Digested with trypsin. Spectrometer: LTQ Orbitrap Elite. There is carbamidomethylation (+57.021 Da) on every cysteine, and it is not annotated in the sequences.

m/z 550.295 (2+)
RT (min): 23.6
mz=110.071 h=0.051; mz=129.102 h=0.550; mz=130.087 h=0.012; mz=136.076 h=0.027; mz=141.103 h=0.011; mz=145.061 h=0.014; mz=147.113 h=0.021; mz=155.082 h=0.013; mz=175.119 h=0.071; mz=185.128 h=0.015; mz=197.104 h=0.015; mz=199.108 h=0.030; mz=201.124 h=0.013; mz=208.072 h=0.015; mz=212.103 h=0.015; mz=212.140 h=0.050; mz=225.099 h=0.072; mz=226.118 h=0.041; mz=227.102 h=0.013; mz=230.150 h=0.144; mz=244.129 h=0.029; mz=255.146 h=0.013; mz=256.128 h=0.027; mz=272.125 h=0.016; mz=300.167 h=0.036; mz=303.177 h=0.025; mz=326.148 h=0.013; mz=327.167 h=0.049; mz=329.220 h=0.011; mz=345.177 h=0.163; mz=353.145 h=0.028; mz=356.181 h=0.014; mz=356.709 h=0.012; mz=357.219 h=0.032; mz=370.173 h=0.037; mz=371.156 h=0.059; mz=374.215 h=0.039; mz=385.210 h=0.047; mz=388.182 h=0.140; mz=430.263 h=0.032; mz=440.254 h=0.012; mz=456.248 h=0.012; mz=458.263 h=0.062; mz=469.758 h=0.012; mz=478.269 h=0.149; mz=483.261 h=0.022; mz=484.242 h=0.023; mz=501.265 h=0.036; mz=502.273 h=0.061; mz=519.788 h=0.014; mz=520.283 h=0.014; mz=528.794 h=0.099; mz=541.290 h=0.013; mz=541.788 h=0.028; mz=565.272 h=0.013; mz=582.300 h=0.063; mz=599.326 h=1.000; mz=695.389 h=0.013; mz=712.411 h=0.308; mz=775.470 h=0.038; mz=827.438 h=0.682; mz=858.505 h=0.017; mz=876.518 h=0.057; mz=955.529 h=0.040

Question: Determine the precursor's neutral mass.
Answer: Mass (neutral) 1098.575 Da, computed as (m/z − 1.00728) × 2.

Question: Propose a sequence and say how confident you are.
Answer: (+43.01)-TKDLPQAQR, 0.90

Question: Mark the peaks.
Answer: 599.33 = y5 | 827.44 = y7 | 712.41 = y6 | 478.27 = y8^2 | 388.18 = b3 | 175.12 = y1 | 582.30 = y5-NH3 | 502.27 = y4 | 371.16 = b3-NH3 | 226.12 = PQ internal | 955.53 = y8 | 374.22 = y3 | 370.17 = b3-H2O | 501.27 = b4 | 300.17 = y5^2 | 244.13 = KD internal | 541.79 = parent-NH3^2 | 256.13 = b2-NH3 | 303.18 = y2 | 484.24 = b4-NH3 | 483.26 = b4-H2O | 145.06 = b1 | 695.39 = y6-NH3 | 255.15 = b2-H2O | 541.29 = parent-H2O^2 | 356.71 = y6^2 | 469.76 = y8-NH3^2

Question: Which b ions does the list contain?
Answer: b1, b3 and b4.